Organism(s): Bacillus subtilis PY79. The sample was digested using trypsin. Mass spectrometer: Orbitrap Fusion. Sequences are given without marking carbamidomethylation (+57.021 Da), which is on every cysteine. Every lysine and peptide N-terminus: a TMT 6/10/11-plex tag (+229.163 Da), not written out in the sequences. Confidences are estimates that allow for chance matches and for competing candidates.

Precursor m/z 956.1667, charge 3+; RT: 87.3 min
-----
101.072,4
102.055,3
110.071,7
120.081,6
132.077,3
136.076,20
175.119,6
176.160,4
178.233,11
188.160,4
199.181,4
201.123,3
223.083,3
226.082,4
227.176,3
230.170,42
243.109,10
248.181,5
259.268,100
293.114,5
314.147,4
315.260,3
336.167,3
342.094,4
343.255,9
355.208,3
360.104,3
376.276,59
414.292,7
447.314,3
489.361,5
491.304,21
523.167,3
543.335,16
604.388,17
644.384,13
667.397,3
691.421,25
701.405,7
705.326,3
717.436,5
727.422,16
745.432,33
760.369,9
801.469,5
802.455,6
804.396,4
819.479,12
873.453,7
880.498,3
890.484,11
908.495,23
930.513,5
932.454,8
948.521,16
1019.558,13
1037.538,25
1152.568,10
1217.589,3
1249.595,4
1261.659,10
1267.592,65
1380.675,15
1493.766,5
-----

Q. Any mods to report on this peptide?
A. Modifications to report: none.

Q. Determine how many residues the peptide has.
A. A total of 21 residues.

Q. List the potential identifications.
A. IAETTYENDILINQAEQSLDK
P(correct): 90%

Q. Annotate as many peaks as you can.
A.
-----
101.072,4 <Imm-Q>
102.055,3 <Imm-E>
110.071,7 <?>
120.081,6 <?>
132.077,3 <?>
136.076,20 <Imm-Y>
175.119,6 <?>
176.160,4 <?>
178.233,11 <?>
188.160,4 <?>
199.181,4 <int. IL-CO>
201.123,3 <int. SL>
223.083,3 <?>
226.082,4 <?>
227.176,3 <int. IL>
230.170,42 <whole tag>
243.109,10 <int. NQ>
248.181,5 <?>
259.268,100 <?>
293.114,5 <int. YE>
314.147,4 <int. NQA>
315.260,3 <a1>
336.167,3 <?>
342.094,4 <?>
343.255,9 <b1>
355.208,3 <?>
360.104,3 <?>
376.276,59 <y1>
414.292,7 <b2>
447.314,3 <?>
489.361,5 <?>
491.304,21 <y2>
523.167,3 <?>
543.335,16 <b3>
604.388,17 <y3>
644.384,13 <b4>
667.397,3 <?>
691.421,25 <y4>
701.405,7 <?>
705.326,3 <?>
717.436,5 <a5>
727.422,16 <b5-H2O>
745.432,33 <b5>
760.369,9 <?>
801.469,5 <y5-H2O>
802.455,6 <y5-NH3>
804.396,4 <?>
819.479,12 <y5>
873.453,7 <?>
880.498,3 <a6>
890.484,11 <b6-H2O>
908.495,23 <b6>
930.513,5 <y6-H2O>
932.454,8 <?>
948.521,16 <y6>
1019.558,13 <y7>
1037.538,25 <b7>
1152.568,10 <?>
1217.589,3 <?>
1249.595,4 <?>
1261.659,10 <y9>
1267.592,65 <?>
1380.675,15 <?>
1493.766,5 <?>
-----